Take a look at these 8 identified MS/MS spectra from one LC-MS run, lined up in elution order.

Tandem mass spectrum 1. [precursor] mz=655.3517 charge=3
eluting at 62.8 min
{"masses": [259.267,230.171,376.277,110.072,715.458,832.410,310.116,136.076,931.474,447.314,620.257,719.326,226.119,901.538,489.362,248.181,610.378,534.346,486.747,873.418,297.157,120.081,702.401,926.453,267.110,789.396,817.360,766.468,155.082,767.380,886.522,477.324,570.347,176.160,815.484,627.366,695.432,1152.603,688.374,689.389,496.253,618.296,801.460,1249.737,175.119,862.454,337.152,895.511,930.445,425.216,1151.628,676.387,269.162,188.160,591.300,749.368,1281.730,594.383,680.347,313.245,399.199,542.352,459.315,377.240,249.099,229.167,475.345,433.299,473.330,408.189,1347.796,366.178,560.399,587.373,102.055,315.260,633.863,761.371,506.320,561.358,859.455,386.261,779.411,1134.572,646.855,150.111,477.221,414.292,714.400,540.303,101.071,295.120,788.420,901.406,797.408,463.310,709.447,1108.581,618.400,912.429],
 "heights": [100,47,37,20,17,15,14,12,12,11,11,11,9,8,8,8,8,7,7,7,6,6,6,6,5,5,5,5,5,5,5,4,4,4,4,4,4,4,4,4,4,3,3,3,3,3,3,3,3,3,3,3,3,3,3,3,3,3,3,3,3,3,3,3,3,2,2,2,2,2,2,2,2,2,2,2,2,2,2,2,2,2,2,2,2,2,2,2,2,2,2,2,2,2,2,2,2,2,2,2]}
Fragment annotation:
- 376.277: y1 +K[TMT6plex]
- 447.314: y2 +A
- 594.383: y3 +F
- 695.432: y4 +T
- 766.468: y5 +A
- 895.511: y6 +E
- 620.257: b3 +[TMT6plex]-DC[Carbamidomethyl]D
- 719.326: b4 +V
- 832.410: b5 +L
- 931.474: b6 +V
- 366.178: internal VHE
- 102.055: E immonium
- 110.072: H immonium
- 120.081: F immonium
- 230.171: tag ion
Sequence: [TMT6plex]-DC[Carbamidomethyl]DVLVHEATFAK[TMT6plex] as its M+1 isotope
Confidence in the match: probable
Theoretical neutral mass: 1962.0286 Da | Residues whose order the peaks leave open: D1-D3

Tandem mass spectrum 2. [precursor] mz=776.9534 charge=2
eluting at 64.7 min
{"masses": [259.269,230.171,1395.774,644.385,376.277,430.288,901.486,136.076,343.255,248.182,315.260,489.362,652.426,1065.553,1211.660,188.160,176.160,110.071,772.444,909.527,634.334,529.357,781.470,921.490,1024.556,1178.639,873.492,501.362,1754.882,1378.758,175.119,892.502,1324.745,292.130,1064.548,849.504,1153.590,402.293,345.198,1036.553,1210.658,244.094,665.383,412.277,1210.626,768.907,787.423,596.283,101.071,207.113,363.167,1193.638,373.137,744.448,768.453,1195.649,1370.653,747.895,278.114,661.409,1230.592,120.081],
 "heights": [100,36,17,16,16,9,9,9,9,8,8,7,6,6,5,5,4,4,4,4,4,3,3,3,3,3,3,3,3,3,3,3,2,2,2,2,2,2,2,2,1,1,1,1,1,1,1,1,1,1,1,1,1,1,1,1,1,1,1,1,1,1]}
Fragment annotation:
- 376.277: y1 +K[TMT6plex]
- 489.362: y2 +L
- 652.426: y3 +Y
- 781.470: y4 +E
- 909.527: y5 +Q
- 1024.556: y6 +D
- 1210.658: y8 +SV
- 343.255: b1 +[TMT6plex]-L
- 430.288: b2 +S
- 529.357: b3 +V
- 644.385: b4 +D
- 772.444: b5 +Q
- 901.486: b6 +E
- 1064.548: b7 +Y
- 892.502: y5-NH3
- 1193.638: y8-NH3
- 412.277: b2-H2O
- 315.260: a1
- 402.293: a2
- 501.362: a3
- 744.448: a5
- 873.492: a6
- 1036.553: a7
- 373.137: internal DQE
- 101.071: Q immonium
- 136.076: Y immonium
- 230.171: tag ion
Sequence: [TMT6plex]-LSVDQEYLK[TMT6plex]
Confidence in the match: secure
Theoretical neutral mass: 1551.8914 Da | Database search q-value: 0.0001 | Residues whose order the peaks leave open: none

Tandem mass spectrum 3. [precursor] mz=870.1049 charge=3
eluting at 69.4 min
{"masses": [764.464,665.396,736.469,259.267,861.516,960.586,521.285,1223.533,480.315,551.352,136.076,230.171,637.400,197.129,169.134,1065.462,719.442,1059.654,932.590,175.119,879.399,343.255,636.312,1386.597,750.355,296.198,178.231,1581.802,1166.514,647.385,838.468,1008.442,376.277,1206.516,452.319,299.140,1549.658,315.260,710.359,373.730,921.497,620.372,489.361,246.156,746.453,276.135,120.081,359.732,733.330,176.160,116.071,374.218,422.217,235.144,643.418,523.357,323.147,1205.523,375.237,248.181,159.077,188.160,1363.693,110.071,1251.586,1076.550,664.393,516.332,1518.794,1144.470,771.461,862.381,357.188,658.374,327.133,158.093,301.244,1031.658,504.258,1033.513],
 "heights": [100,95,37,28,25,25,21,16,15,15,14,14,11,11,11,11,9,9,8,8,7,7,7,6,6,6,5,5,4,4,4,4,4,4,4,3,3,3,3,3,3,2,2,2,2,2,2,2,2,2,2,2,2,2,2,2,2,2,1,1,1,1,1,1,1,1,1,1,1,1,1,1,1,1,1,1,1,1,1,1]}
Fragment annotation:
- 175.119: y1 +R
- 246.156: y2 +A
- 374.218: y3 +Q
- 521.285: y4 +F
- 636.312: y5 +D
- 750.355: y6 +N
- 879.399: y7 +E
- 1008.442: y8 +E
- 1065.462: y9 +G
- 1166.514: y10 +T
- 1223.533: y11 +G
- 1386.597: y12 +Y
- 1549.658: y13 +Y
- 343.255: b1 +[TMT6plex]-I
- 480.315: b2 +H
- 551.352: b3 +A
- 665.396: b4 +N
- 764.464: b5 +V
- 861.516: b6 +P
- 960.586: b7 +V
- 1059.654: b8 +V
- 158.093: y1-NH3
- 357.188: y3-NH3
- 504.258: y4-NH3
- 733.330: y6-NH3
- 1205.523: y11-H2O
- 1206.516: y11-NH3
- 647.385: b4-H2O
- 746.453: b5-H2O
- 373.730: b5-H2O²⁺
- 315.260: a1
- 452.319: a2
- 523.357: a3
- 637.400: a4
- 736.469: a5
- 932.590: a7
- 1031.658: a8
- 159.077: internal GT
- 169.134: internal VP-CO
- 197.129: internal VP
- 276.135: internal FQ
- 296.198: internal VPV
- 299.140: internal YY-CO
- 323.147: internal HAN
- 327.133: internal YY
- 422.217: internal HANV
- 110.071: H immonium
- 120.081: F immonium
- 136.076: Y immonium
- 230.171: tag ion
Sequence: [TMT6plex]-IHANVPVVYYGTGEENDFQAR
Confidence in the match: secure
Theoretical neutral mass: 2607.2921 Da | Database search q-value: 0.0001 | Residues whose order the peaks leave open: none

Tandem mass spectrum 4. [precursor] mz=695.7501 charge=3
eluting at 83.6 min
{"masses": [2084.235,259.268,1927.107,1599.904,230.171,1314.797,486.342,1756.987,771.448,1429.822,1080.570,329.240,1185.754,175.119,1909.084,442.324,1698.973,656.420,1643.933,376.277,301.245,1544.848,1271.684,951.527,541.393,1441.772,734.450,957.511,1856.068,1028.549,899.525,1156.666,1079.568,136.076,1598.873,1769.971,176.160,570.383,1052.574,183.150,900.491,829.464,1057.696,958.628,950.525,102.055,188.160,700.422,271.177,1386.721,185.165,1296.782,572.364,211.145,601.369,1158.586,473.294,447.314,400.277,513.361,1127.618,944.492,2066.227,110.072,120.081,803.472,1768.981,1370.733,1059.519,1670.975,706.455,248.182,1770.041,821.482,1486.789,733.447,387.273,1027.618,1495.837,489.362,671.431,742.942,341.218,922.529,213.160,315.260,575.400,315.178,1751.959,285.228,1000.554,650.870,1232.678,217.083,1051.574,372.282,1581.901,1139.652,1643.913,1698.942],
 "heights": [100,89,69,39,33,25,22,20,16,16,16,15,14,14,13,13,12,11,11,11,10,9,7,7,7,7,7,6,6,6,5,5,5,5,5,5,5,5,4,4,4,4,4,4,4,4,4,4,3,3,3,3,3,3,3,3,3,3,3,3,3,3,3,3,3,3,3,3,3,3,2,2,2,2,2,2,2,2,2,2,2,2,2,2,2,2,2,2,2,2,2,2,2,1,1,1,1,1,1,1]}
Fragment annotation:
- 175.119: y1 +R
- 387.273: y3 +VI
- 486.342: y4 +V
- 601.369: y5 +D
- 958.628: y6 +K[TMT6plex]
- 1057.696: y7 +V
- 1185.754: y9 +GA
- 1314.797: y10 +E
- 1429.822: y11 +D
- 1544.848: y12 +D
- 1643.913: y13 +V
- 329.240: b1 +[TMT6plex]-V
- 442.324: b2 +L
- 541.393: b3 +V
- 656.420: b4 +D
- 771.448: b5 +D
- 900.491: b6 +E
- 957.511: b7 +G
- 1028.549: b8 +A
- 1127.618: b9 +V
- 742.942: b10²⁺ +K[TMT6plex]
- 1599.904: b11 +D
- 1698.973: b12 +V
- 899.525: b13²⁺ +V
- 271.177: y2-NH3
- 1296.782: y10-H2O
- 1581.901: b11-H2O
- 301.245: a1
- 1000.554: a8
- 1670.975: a12
- 572.364: internal VK[TMT6plex]D
- 671.431: internal VK[TMT6plex]DV
- 102.055: E immonium
- 230.171: tag ion
Sequence: [TMT6plex]-VLVDDEGAVK[TMT6plex]DVVIR
Confidence in the match: secure
Theoretical neutral mass: 2084.2247 Da | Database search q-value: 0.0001 | Residues whose order the peaks leave open: none

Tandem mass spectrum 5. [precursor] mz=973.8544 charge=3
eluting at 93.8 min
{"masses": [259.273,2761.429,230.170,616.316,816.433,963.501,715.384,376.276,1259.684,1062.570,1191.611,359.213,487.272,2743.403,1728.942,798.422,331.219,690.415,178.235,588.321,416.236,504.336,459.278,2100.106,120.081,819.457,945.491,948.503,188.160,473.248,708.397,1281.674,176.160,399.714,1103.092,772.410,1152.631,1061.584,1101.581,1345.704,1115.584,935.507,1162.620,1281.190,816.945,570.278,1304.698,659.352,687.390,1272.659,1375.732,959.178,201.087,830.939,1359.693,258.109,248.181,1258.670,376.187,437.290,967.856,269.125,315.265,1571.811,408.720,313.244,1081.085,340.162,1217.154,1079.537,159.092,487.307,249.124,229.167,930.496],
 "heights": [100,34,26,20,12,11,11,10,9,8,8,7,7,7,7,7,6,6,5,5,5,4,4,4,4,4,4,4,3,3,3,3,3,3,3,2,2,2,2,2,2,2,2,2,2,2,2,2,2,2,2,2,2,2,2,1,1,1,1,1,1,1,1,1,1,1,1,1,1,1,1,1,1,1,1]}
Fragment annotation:
- 376.276: y1 +K[TMT6plex]
- 504.336: y2 +Q
- 690.415: y3 +W
- 819.457: y4 +E
- 948.503: y5 +E
- 1061.584: y6 +I
- 1259.684: y8 +PT
- 708.397: y9²⁺ +R
- 1728.942: y12 +LAE
- 1103.092: y16²⁺
- 1152.631: y17²⁺ +V
- 1217.154: y18²⁺ +E
- 1281.190: y20²⁺ +GA
- 359.213: b1 +[TMT6plex]-E
- 416.236: b2 +G
- 487.272: b3 +A
- 616.316: b4 +E
- 715.384: b5 +V
- 816.433: b6 +T
- 963.501: b7 +F
- 1062.570: b8 +V
- 1191.611: b9 +E
- 1304.698: b10 +L
- 1375.732: b11 +A
- 830.939: b13²⁺ +ER
- 1115.584: b18²⁺
- 1272.659: b20²⁺ +WQ
- 487.307: y2-NH3
- 930.496: y5-H2O
- 798.422: b6-H2O
- 945.491: b7-H2O
- 331.219: a1
- 459.278: a3
- 588.321: a4
- 687.390: a5
- 935.507: a7
- 967.856: parent-H2O³⁺
- 201.087: internal AE
- 249.124: internal TF
- 258.109: internal GAE
- 376.187: internal FVE
- 570.278: internal PTIEE
- 120.081: F immonium
- 159.092: W immonium
- 230.170: tag ion
Sequence: [TMT6plex]-EGAEVTFVELAERPTIEEWQK[TMT6plex]
Confidence in the match: secure
Theoretical neutral mass: 2918.5431 Da | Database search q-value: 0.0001 | Residues whose order the peaks leave open: P14-T15

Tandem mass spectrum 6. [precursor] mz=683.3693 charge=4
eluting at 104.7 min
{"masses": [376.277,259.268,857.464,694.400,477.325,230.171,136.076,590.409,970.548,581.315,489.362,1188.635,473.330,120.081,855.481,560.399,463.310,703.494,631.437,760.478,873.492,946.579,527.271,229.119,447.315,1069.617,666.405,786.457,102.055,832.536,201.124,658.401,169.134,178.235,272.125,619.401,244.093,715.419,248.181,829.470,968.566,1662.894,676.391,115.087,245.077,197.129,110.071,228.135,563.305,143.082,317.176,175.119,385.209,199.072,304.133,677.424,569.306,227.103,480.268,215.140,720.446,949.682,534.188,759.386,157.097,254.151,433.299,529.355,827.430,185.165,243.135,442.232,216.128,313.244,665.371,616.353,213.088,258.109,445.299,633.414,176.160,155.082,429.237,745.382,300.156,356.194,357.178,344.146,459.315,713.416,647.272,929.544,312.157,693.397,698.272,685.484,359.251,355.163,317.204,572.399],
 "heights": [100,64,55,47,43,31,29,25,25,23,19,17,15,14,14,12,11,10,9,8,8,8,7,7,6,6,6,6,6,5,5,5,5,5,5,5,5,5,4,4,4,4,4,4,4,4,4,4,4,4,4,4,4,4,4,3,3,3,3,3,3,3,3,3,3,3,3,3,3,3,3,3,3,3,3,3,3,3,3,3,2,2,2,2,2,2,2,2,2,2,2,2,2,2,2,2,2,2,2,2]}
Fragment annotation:
- 376.277: y1 +K[TMT6plex]
- 477.325: y2 +T
- 590.409: y3 +L
- 703.494: y4 +L
- 832.536: y5 +E
- 946.579: y6 +N
- 317.204: b1 +[TMT6plex]-S
- 480.268: b2 +Y
- 581.315: b3 +T
- 694.400: b4 +I
- 857.464: b5 +Y
- 970.548: b6 +L
- 1069.617: b7 +V
- 359.251: y1-NH3
- 459.315: y2-H2O
- 572.399: y3-H2O
- 685.484: y4-H2O
- 563.305: b3-H2O
- 676.391: b4-H2O
- 666.405: a4
- 829.470: a5
- 197.129: internal TI-H2O
- 201.124: internal VE-CO
- 215.140: internal TI
- 228.135: internal NL
- 229.119: internal VE
- 243.135: internal EL
- 244.093: internal NE
- 245.077: internal ED
- 344.146: internal VED
- 357.178: internal LNE
- 102.055: E immonium
- 136.076: Y immonium
- 230.171: tag ion
Sequence: [TMT6plex]-SYTIYLVEDEDNLNELLTK[TMT6plex]
Confidence in the match: secure
Theoretical neutral mass: 2729.4417 Da | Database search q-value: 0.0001 | Residues whose order the peaks leave open: E8-L13

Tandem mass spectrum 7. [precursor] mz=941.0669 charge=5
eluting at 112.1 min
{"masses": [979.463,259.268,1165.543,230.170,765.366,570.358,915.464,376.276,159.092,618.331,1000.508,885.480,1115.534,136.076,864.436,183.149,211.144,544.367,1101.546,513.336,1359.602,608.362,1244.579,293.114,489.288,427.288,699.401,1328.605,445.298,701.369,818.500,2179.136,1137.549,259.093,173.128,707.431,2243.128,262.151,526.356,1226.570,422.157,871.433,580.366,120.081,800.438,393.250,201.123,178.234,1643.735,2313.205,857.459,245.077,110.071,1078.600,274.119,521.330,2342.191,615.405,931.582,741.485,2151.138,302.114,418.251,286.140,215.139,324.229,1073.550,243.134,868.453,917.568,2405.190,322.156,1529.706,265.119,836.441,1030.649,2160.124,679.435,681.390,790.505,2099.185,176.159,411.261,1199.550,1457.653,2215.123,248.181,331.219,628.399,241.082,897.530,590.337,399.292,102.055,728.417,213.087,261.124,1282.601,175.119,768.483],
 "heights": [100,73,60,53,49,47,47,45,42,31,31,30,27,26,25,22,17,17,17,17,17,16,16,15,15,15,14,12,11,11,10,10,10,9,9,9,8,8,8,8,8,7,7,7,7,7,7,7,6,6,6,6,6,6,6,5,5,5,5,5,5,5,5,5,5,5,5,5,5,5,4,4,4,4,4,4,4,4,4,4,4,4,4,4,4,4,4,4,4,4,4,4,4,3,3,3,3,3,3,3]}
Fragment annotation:
- 376.276: y1 +K[TMT6plex]
- 513.336: y2 +H
- 570.358: y3 +G
- 699.401: y4 +E
- 885.480: y5 +W
- 1000.508: y6 +D
- 331.219: b1 +[TMT6plex]-T
- 418.251: b2 +S
- 489.288: b3 +A
- 618.331: b4 +E
- 765.366: b5 +M[Oxidation]
- 864.436: b6 +V
- 979.463: b7 +D
- 1165.543: b8 +W
- 1328.605: b9 +Y
- 1457.653: b10 +E
- 2243.128: b15
- 681.390: y4-H2O
- 868.453: y5-NH3
- 1226.570: y8-NH3
- 701.369: b5-CH4SO
- 800.438: b6-CH4SO
- 915.464: b7-CH4SO
- 1101.546: b8-CH4SO
- 2179.136: b15-CH4SO
- 2342.191: b16-CH4SO
- 590.337: a4
- 836.441: a6
- 1137.549: a8
- 173.128: internal IS-CO
- 183.149: internal PI-CO
- 201.123: internal IS
- 211.144: internal PI
- 215.139: internal EL-CO
- 241.082: internal EE-H2O
- 243.134: internal EL
- 245.077: internal ED
- 259.093: internal EE
- 261.124: internal YP
- 265.119: internal YE-CO
- 274.119: internal DW-CO
- 286.140: internal DGL
- 293.114: internal YE
- 302.114: internal DW
- 324.229: internal PII
- 411.261: internal PIIS
- 422.157: internal YEE
- 427.288: internal SK[TMT6plex]-H2O
- 445.298: internal SK[TMT6plex]
- 521.330: internal K[TMT6plex]Y
- 526.356: internal VSK[TMT6plex]-H2O
- 544.367: internal VSK[TMT6plex]
- 608.362: internal SK[TMT6plex]Y
- 707.431: internal VSK[TMT6plex]Y
- 102.055: E immonium
- 110.071: H immonium
- 136.076: Y immonium
- 159.092: W immonium
- 230.170: tag ion
Sequence: [TMT6plex]-TSAEM[Oxidation]VDWYEELVSK[TMT6plex]YPIISIEDGLDENDWEGHK[TMT6plex]
Confidence in the match: secure
Theoretical neutral mass: 4700.3089 Da | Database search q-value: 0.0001 | Residues whose order the peaks leave open: E11-K15, Y16-N28

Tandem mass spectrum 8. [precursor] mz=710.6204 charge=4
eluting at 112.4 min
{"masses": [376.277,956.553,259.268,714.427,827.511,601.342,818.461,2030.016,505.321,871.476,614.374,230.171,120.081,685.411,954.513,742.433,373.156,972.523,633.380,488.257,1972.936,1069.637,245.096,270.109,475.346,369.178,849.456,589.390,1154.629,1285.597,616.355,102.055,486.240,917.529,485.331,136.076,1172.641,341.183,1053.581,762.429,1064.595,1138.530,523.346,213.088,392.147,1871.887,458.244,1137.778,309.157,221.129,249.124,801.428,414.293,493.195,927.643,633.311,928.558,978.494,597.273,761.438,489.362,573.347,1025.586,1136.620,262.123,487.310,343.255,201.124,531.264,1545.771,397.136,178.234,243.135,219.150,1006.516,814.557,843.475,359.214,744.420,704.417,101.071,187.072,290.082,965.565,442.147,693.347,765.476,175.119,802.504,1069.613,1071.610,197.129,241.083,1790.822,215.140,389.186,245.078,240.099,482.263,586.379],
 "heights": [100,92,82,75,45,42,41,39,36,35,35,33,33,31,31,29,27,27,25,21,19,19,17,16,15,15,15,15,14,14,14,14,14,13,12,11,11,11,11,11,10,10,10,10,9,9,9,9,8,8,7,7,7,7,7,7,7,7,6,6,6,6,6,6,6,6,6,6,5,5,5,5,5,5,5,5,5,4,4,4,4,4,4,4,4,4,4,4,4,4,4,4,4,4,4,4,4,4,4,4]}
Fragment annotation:
- 376.277: y1 +K[TMT6plex]
- 505.321: y2 +E
- 633.380: y3 +Q
- 762.429: y4 +E
- 849.456: y5 +S
- 978.494: y6 +E
- 1138.530: y7 +C[Carbamidomethyl]
- 1285.597: y8 +F
- 359.214: b1 +[TMT6plex]-E
- 488.257: b2 +E
- 601.342: b3 +I
- 714.427: b4 +L
- 827.511: b5 +L
- 956.553: b6 +E
- 1069.637: b7 +I
- 487.310: y2-H2O
- 616.355: y3-NH3
- 744.420: y4-H2O
- 573.347: a3
- 928.558: a6
- 373.156: internal PM[Oxidation]Q
- 389.186: internal M[Oxidation]QI
- 486.240: internal IPM[Oxidation]Q
- 633.311: internal PM[Oxidation]QIF
- 101.071: Q immonium
- 102.055: E immonium
- 120.081: F immonium
- 230.171: tag ion
Sequence: [TMT6plex]-EEILLEIPM[Oxidation]QIFC[Carbamidomethyl]ESEQEK[TMT6plex]
Confidence in the match: secure
Theoretical neutral mass: 2838.4437 Da | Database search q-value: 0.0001 | Residues whose order the peaks leave open: P8-I11

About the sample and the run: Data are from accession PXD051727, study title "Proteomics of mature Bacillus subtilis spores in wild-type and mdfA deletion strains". The sample was taken from Bacillus subtilis PY79. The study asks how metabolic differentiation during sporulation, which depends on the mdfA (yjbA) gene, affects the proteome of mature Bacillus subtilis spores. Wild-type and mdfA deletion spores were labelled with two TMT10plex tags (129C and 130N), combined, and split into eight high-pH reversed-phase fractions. Recorded for this sample: strain: PY79; material: mature spores; extract: high pH reversed-phase peptide fraction; fraction: 3. Protein digestion was performed with trypsin. Analysis was carried out on Orbitrap Fusion.